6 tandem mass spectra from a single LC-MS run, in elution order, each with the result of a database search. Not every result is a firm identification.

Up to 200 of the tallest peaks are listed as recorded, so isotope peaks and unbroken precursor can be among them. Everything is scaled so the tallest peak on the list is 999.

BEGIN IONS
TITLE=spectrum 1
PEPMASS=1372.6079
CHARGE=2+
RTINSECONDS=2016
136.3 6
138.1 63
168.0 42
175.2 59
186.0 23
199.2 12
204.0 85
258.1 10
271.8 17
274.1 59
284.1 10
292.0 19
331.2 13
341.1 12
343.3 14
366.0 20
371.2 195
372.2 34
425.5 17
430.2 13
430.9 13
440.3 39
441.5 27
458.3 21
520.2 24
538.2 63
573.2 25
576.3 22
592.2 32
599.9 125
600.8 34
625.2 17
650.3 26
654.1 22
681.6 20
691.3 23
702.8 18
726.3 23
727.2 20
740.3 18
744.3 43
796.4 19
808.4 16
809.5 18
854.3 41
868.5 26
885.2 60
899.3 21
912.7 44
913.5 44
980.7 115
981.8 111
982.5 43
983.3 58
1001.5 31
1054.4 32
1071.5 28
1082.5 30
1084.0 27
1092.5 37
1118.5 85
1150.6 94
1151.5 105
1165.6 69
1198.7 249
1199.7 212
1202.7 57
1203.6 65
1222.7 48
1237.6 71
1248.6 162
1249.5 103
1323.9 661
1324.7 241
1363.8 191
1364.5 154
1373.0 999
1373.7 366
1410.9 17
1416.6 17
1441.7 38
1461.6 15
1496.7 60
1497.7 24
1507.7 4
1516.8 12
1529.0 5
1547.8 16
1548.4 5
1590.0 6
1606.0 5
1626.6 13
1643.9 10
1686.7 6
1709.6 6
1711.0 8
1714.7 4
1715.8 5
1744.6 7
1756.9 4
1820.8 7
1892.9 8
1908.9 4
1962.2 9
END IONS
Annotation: 175.2 is y1; 274.1 is y2; 371.2 is y3; 538.2 is y4; 740.3 is y6; 854.3 is y7; 983.3 is y8; 1054.4 is y9; 1151.5 is y10; 1248.6 is y11; 1165.6 is y21^2; 744.3 is b7; 1118.5 is b11; 1496.7 is b14; 440.3 is y4-H3PO4; 520.2 is y4-H2O; 1150.6 is y11-H3PO4; 1237.6 is y12-H3PO4; 1643.9 is y15-H3PO4; 625.2 is b6-H2O; 726.3 is b7-H2O; 1323.9 is prec-H3PO4^2; 1363.8 is prec-H2O^2; 1364.5 is prec-NH3^2; 372.2 is y3 13C; 1249.5 is y11 13C; 1497.7 is b14 13C
Best match: LSVDNNTSATDYKSPPAENSDS(+79.97)PVR - strong; alternatively LSVDNNTSATDYKSPPAENS(+79.97)DSPVR - very weak
Positional isomers that this scan does not fully resolve.
Precursor mass error: +1.4 ppm
Cleavages seen: 13 of 24
Taxon: Mus musculus

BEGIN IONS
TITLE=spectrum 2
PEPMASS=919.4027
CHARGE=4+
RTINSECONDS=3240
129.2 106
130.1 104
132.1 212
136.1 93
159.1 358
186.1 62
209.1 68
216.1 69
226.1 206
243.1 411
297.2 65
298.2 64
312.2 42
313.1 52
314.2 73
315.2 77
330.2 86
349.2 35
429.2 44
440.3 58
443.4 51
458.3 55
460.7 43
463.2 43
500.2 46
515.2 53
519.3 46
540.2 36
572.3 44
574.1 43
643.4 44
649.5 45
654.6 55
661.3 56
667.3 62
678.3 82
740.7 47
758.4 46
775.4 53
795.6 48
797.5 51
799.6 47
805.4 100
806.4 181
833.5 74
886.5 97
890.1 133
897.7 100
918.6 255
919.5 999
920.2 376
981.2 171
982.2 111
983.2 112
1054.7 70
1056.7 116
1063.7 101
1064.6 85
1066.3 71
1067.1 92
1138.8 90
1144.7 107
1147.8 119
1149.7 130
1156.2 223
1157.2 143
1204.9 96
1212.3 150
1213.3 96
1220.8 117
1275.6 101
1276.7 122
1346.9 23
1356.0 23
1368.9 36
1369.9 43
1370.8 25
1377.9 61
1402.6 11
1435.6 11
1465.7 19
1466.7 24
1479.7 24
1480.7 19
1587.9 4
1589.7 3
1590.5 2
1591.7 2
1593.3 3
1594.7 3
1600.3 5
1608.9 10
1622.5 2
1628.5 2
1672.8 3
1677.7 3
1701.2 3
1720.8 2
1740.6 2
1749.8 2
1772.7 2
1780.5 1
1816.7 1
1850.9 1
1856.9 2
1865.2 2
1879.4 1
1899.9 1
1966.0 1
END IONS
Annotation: 667.3 is y5; 1465.7 is y11; 797.5 is y12^2; 890.1 is y14^2; 983.2 is y15^2; 1056.7 is y16^2; 1377.9 is y21^2; 243.1 is b2; 330.2 is b3; 458.3 is b4; 515.2 is b5; 678.3 is b6; 1435.6 is b12; 226.1 is b2-NH3; 312.2 is b3-H2O; 313.1 is b3-NH3; 440.3 is b4-H2O; 661.3 is b6-NH3; 136.1 is imm. Y; 159.1 is imm. W
Best match: NQSQGYNQW(+15.99)QQGQFWGQKPWSQHYHQGYY - weak; alternatively NQSQGYNQWQQGQFW(+15.99)GQKPWSQHYHQGYY - very weak
Positional isomers that this scan does not fully resolve.

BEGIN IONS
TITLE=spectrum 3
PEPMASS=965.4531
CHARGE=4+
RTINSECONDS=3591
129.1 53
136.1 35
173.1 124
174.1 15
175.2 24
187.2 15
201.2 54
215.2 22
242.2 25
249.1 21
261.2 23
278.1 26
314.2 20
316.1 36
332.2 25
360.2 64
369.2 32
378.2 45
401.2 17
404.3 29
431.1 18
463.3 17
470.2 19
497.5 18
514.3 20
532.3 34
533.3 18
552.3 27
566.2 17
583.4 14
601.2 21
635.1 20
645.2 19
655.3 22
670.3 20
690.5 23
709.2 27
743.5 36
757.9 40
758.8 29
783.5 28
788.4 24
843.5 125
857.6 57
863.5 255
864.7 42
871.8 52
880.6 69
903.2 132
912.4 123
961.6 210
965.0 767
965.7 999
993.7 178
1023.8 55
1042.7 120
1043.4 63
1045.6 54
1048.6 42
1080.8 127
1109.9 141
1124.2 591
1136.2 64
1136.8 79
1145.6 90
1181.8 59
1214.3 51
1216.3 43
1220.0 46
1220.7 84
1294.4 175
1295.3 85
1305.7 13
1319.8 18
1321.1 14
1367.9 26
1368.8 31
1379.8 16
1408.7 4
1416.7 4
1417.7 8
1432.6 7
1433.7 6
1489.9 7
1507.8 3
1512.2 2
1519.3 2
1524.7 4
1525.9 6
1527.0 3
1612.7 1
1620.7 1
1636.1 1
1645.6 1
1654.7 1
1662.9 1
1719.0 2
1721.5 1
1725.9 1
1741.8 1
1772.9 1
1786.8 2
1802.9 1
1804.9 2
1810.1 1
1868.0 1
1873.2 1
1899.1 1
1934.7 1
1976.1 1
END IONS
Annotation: 261.2 is y2; 552.3 is y4; 566.2 is y9^2; 1305.7 is y11; 903.2 is y16^2; 645.2 is y17^3; 1023.8 is y18^2; 1294.4 is y23^2; 863.5 is y23^3; 1367.9 is y24^2; 912.4 is y24^3; 993.7 is y26^3; 1042.7 is y27^3; 1109.9 is y29^3; 1220.0 is y32^3; 201.2 is b2; 316.1 is b3; 431.1 is b4; 532.3 is b5; 1124.2 is b10; 1368.8 is b12; 129.1 is y1-H2O; 514.3 is b5-H2O; 601.2 is b6-H2O; 173.1 is a2; 136.1 is imm. Y
Best match: SIDDTSNFDEFPESDILKPTVTTSSHPETDYKNK selected as M+1 - very strong
Cleavages seen: 16 of 33
Taxon: Mus musculus

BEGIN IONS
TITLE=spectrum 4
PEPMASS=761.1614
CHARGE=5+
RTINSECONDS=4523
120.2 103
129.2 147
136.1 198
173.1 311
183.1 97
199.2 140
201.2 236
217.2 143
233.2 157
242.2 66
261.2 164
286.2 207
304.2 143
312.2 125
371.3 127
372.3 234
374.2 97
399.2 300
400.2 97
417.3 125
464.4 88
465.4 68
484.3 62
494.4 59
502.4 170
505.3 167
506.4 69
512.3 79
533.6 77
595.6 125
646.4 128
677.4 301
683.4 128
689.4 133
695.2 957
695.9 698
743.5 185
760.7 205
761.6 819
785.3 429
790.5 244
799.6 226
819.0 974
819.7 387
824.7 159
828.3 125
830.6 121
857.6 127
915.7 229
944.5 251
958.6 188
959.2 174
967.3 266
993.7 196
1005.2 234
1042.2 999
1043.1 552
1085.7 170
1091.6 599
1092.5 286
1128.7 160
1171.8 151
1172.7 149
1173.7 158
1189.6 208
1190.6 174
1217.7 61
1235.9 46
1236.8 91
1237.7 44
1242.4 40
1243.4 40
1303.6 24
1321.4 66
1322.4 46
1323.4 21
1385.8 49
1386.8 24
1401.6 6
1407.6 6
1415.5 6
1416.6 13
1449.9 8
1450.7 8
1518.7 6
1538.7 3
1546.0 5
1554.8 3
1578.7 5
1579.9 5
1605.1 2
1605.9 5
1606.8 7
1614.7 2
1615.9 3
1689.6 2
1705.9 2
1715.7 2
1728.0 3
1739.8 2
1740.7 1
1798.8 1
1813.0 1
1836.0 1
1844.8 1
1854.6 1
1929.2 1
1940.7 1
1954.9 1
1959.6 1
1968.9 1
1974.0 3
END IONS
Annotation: 505.3 is y4; 677.4 is y6; 464.4 is y8^2; 799.6 is y13^2; 993.7 is y17^2; 1042.2 is y18^2; 695.2 is y18^3; 1171.8 is y21^2; 1235.9 is y22^2; 824.7 is y22^3; 1321.4 is y24^2; 1385.8 is y25^2; 1091.6 is y29^3; 201.2 is b2; 417.3 is b4; 1217.7 is b11; 1974.0 is b19; 959.2 is b26^3; 286.2 is y2-NH3; 183.1 is b2-H2O; 312.2 is b3-H2O; 399.2 is b4-H2O; 512.3 is b5-H2O; 173.1 is a2; 502.4 is a5; 790.5 is y7 or b7; 120.2 is imm. F; 136.1 is imm. Y; 400.2 is b4-H2O 13C; 506.4 is y4 13C
Best match: ISESIPYLKEGIESGDPGTDDGRFYFHLGDAMQR selected as M+1 - very weak; alternatively ISESIPYLKEGIESGDPGTDDGR(+0.98)FYFHLGDAMQR - very weak
Either deamidation, or the instrument picked a heavier isotope.

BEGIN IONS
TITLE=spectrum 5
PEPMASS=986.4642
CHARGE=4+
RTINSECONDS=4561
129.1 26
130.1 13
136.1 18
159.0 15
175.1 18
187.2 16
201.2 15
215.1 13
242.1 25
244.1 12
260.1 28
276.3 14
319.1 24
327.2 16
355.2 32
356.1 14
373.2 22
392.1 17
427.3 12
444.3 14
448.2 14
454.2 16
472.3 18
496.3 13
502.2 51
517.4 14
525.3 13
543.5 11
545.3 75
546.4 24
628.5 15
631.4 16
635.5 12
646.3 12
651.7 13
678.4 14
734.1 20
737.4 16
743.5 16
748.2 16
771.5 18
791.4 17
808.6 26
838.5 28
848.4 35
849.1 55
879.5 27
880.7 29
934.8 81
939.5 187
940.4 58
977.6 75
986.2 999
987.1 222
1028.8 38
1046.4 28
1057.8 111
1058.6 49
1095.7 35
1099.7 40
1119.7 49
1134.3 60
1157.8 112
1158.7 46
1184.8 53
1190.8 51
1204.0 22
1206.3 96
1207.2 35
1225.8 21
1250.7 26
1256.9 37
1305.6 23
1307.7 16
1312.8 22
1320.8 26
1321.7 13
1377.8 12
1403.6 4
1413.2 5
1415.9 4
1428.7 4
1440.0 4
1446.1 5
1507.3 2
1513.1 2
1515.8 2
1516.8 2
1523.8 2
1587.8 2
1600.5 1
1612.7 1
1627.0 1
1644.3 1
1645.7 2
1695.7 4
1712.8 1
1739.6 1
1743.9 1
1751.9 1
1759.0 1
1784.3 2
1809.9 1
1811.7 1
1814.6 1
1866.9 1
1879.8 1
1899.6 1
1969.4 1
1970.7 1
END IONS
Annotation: 175.1 is y1; 448.2 is y4; 545.3 is y5; 1157.8 is y21^2; 1206.3 is y22^2; 1256.9 is y23^2; 1377.8 is y25^2; 1134.3 is y31^3; 260.1 is b3; 373.2 is b4; 187.2 is b4^2; 472.3 is b5; 543.5 is b6; 771.5 is b8; 242.1 is b3-H2O; 355.2 is b4-H2O; 454.2 is b5-H2O; 525.3 is b6-H2O; 444.3 is a5; 743.5 is a8; 1403.6 is a14; 546.4 is y5 13C
Best match: SATIVADLSETTIQ(+0.98)TPDGEERLGGEAHSMVWDPSGER - weak; alternatively SATIVADLSETTIQTPDGEERLGGEAHSMVWDPSGER selected as M+1 - very weak

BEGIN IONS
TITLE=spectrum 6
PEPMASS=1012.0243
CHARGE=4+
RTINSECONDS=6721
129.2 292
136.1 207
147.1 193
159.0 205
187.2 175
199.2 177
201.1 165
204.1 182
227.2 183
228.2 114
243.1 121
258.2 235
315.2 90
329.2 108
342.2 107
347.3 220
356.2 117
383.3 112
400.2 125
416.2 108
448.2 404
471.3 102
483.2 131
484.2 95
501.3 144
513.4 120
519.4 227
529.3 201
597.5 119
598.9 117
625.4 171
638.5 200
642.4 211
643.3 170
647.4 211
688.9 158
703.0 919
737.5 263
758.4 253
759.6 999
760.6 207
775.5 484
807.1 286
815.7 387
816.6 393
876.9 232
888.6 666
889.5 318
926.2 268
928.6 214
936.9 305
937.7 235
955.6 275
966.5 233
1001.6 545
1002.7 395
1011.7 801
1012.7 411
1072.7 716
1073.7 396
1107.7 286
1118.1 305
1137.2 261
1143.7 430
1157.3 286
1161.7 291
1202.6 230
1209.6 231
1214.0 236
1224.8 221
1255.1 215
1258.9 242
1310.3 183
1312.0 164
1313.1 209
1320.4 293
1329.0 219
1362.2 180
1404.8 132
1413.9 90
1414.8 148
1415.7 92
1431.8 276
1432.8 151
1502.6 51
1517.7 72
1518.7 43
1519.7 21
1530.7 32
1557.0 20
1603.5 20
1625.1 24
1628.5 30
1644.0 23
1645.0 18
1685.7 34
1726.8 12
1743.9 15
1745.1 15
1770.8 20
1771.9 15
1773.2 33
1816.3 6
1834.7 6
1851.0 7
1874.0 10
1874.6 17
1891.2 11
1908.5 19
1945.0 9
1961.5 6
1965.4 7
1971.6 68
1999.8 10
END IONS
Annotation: 147.1 is y1; 347.3 is y3; 448.2 is y4; 519.4 is y5; 647.4 is y6; 775.5 is y7; 888.6 is y8; 1001.6 is y9; 1072.7 is y10; 1143.7 is y11; 1431.8 is y14; 1530.7 is y15; 1644.0 is y16; 1773.2 is y17; 159.0 is b2; 258.2 is b3; 329.2 is b4; 638.5 is b13^2; 1404.8 is b14; 703.0 is b14^2; 1517.7 is b15; 759.6 is b15^2; 1743.9 is b17; 936.9 is b18^2; 129.2 is y1-H2O; 1414.8 is y14-NH3; 1312.0 is y25-H2O^2; 889.5 is y8 13C; 1002.7 is y9 13C; 1073.7 is y10 13C; 1415.7 is y14-NH3 13C; 1432.8 is y14 13C; 1518.7 is b15 13C; 1645.0 is y16 13C
Best match: TGVACSVSQAQKDELILEGNDIELVSNSAALIQQATTVK selected as M+1 - moderate; alternatively TGVACSVSQAQKDELILEGN(+0.98)DIELVSNSAALIQQATTVK - very weak

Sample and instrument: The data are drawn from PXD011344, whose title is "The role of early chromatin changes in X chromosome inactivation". Biological source: Mus musculus. The sample: strain: TX1072 female embryonic stem cell line or derived clone; material: embryonic stem cell nuclear extract; extract: anti-FLAG immunoprecipitation, on-bead digest. Proteins were digested with trypsin. Run on Orbitrap Fusion, fragmented with HCD. MS2 resolution: low (0.5 m/z tolerance).